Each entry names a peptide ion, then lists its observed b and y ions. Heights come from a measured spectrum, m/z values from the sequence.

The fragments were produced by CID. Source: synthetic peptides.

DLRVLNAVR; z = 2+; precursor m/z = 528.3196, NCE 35
470.806 / 1000 "y8²⁺" | 827.521 / 31 "y7" | 671.420 / 24 "y6" | 175.119 / 21 "y1" | 881.520 / 20 "b8" | 572.352 / 19 "y5" | 414.264 / 18 "y7²⁺" | 484.288 / 16 "b4"
230.137 / 16 "y4²⁺" | 782.452 / 13 "b7" | 274.187 / 13 "y2" | 597.372 / 11 "b5" | 385.219 / 10 "b3" | 459.267 / 10 "y4" | 441.264 / 7 "b8²⁺" | 229.118 / 5 "b2"
711.415 / 5 "b6" | 345.224 / 4 "y3" | 336.214 / 2 "y6²⁺" | 299.190 / 2 "b5²⁺" | 356.211 / 1 "b6²⁺" | 940.605 / 1 "y8"

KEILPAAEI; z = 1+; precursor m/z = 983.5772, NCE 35
500.271 / 1000 "y5" | 852.483 / 913 "b8" | 723.440 / 635 "b7" | 484.313 / 280 "b4" | 613.356 / 271 "y6" | 652.403 / 127 "b6" | 371.229 / 58 "b3" | 726.440 / 31 "y7"
581.366 / 24 "b5" | 332.182 / 24 "y3" | 855.482 / 19 "y8" | 403.219 / 7 "y4"

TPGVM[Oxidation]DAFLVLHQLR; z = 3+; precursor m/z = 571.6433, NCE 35
757.911 / 1000 "y13²⁺" | 553.320 / 753 "y4" | 679.866 / 581 "y11²⁺" | 666.405 / 385 "y5" | 416.262 / 192 "y3" | 806.437 / 192 "y14²⁺" | 548.835 / 181 "y9²⁺" | 765.473 / 180 "y6"
948.450 / 143 "b9" | 333.706 / 141 "y5²⁺" | 835.365 / 139 "b8" | 277.164 / 134 "y4²⁺" | 606.348 / 123 "y10²⁺" | 513.316 / 102 "y8²⁺" | 1047.518 / 101 "b10" | 649.334 / 100 "b12²⁺"
439.782 / 81 "y7²⁺" | 729.400 / 76 "y12²⁺" | 199.108 / 73 "b2" | 713.363 / 73 "b13²⁺" | 383.240 / 68 "y6²⁺" | 688.297 / 67 "b7" | 617.260 / 67 "b6" | 288.203 / 55 "y2"
878.557 / 48 "y7" | 355.198 / 48 "b4" | 769.905 / 38 "b14²⁺" | 256.129 / 33 "b3" | 502.233 / 29 "b5" | 1160.602 / 27 "b11" | 1025.625 / 23 "y8" | 175.119 / 21 "y1"
1096.663 / 10 "y9" | 1211.690 / 3 "y10" | 1297.661 / 1 "b12"